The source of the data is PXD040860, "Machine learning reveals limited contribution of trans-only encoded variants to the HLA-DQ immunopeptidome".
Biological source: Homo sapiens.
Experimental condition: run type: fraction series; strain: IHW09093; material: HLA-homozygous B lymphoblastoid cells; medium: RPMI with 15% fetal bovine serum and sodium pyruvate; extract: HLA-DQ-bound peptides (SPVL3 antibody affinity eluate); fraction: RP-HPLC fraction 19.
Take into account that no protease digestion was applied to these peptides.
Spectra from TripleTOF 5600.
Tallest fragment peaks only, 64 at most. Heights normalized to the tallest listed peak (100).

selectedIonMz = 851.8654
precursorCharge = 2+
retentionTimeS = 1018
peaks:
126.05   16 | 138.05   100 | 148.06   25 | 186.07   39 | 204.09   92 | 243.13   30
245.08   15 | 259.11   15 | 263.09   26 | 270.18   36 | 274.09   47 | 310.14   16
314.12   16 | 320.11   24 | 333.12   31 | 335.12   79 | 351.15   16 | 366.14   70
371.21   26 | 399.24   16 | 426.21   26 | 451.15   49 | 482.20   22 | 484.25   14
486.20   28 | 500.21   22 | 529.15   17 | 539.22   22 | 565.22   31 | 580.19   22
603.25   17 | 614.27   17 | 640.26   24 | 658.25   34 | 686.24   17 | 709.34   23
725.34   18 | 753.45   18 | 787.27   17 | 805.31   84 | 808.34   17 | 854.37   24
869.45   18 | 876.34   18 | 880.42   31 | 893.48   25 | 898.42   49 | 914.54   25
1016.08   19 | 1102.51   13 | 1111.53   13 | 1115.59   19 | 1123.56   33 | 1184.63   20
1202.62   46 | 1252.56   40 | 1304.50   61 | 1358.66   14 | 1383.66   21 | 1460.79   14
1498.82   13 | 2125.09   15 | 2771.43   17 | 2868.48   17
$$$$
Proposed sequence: GVIEPDTDAPQEMGDE
Est. probability: 99%
Modified residues: none
Monoisotopic mass: 1701.7040 Da
Share of listed intensity explained: 34%
Backbone bonds with an ion: 9 of 15
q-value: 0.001
Observed mass: 1701.716 Da
Order taken from the database: G1-I3, P5-D8, P10-Q11
Peak identities:
y7 805.31
y12 1304.50
b9 898.42
y4 451.15
b12 1252.56
b3 270.18
internal PQEMGD 658.25
b11 1123.56
b9-18 880.42
internal PQEM 486.20
y2 263.09
y1 148.06
y3 320.11
y5 580.19
b13 1383.66
y8 876.34
y7-18 787.27
b4 399.24
y2-18 245.08